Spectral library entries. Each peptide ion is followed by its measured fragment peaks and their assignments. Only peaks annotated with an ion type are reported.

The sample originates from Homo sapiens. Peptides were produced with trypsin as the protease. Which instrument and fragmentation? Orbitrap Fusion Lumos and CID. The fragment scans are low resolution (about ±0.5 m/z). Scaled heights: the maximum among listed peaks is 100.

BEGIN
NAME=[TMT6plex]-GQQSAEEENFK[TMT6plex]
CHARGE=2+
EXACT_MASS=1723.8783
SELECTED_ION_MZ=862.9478
376.07[67] y1
414.96[36] b2
523.20[37] y2
543.08[65] b3
630.11[48] b4
637.25[100] y3
701.07[61] b5
766.21[68] y4
895.23[67] y5
959.26[71] b7
1024.27[71] y6
1088.22[71] b8
1095.37[58] y7
1182.48[67] y8
1202.20[39] b9
1349.44[36] b10
END
Probability correct: 0.99

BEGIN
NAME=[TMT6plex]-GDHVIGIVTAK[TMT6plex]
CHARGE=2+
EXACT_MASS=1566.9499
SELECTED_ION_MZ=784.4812
402.10[31] b2
539.12[23] b3
548.13[36] y3
638.14[42] b4
647.22[15] y4
733.32[22] b5-H2O
751.30[44] b5
775.53[100] precursor-H2O++
817.34[63] y6
930.49[32] y7
1029.67[15] y8
END
Probability correct: 0.99

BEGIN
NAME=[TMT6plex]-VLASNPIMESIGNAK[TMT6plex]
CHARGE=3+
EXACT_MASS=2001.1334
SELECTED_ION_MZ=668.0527
376.15[33] y1
377.15[8] y1 13C
406.30[10] b6++
447.20[10] y2
462.86[32] b7++
528.57[49] b8++
544.21[4] y3-NH3
561.22[23] y3
562.28[8] y3 13C
593.07[33] b9++
601.18[24] y4-NH3
618.20[92] y4
619.21[38] y4 13C
693.00[13] b11++ or y11-H2O++
714.30[15] b5
715.34[7] b5 13C
721.64[33] b12++
731.37[7] y5
814.36[100] b14++
818.34[5] y6
924.37[16] b7
1254.54[9] b10-NH3
END
Probability correct: 0.99

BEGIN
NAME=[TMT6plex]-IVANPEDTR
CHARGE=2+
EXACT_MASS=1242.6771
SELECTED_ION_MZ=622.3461
276.13[66] y2
315.19[4] a1
343.16[11] b1
391.08[4] y3
442.21[8] b2
513.23[8] b3
600.17[5] y5-NH3
613.48[23] precursor-H2O++
617.02[4] y5
627.24[10] b4
628.23[3] b4 13C
731.26[3] y6
802.22[8] y7
853.36[11] b6
854.40[3] b6 13C
901.29[15] y8
902.23[4] y8 13C
968.36[100] b7
969.46[24] b7 13C
END
Probability correct: 0.99